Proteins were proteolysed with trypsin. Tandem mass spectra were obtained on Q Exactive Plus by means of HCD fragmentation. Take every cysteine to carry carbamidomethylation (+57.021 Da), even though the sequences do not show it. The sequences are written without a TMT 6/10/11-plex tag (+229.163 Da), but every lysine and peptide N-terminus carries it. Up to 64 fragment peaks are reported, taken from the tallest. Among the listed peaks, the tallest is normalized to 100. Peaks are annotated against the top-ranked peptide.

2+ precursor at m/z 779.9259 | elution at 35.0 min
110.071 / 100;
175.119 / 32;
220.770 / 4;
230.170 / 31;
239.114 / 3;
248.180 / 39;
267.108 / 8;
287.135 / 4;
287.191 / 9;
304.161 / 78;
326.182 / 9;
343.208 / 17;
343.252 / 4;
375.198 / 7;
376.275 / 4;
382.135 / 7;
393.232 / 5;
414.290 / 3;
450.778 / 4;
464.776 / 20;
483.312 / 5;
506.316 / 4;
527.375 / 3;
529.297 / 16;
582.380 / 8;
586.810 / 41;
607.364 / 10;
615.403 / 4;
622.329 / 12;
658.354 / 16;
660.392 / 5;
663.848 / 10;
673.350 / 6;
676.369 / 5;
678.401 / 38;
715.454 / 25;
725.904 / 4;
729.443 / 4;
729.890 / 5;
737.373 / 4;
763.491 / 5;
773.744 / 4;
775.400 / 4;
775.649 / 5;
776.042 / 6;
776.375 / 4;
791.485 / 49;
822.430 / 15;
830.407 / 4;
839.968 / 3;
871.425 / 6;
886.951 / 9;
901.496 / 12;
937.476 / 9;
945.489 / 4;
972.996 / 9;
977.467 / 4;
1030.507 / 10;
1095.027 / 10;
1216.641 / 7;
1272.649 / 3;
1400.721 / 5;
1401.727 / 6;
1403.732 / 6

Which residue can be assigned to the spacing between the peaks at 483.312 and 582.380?
Difference 99.068, in line with valine (V) (residue mass 99.068).

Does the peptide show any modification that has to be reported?
No, none to report.

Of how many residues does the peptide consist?
Its length is 13 residues.

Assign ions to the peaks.
175.119,y1
343.208,y3
658.354,y6
977.467,y9
1272.649,y12
287.191,b1
483.312,b3
582.380,b4
729.443,b5
901.496,b7
1216.641,b10
326.182,y3-NH3
230.170,intact tag

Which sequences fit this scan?
GPVVFGDVSEPAR (confidence 99%)

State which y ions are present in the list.
y1, y3, y6, y9 and y12.

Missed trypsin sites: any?
No.

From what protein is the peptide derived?
Indolepyruvate oxidoreductase subunit IorA (iorA, A0ABX6NCR0), residues 185 to 197.

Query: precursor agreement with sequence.
Theoretical m/z 779.9250; mass error +1.2 ppm.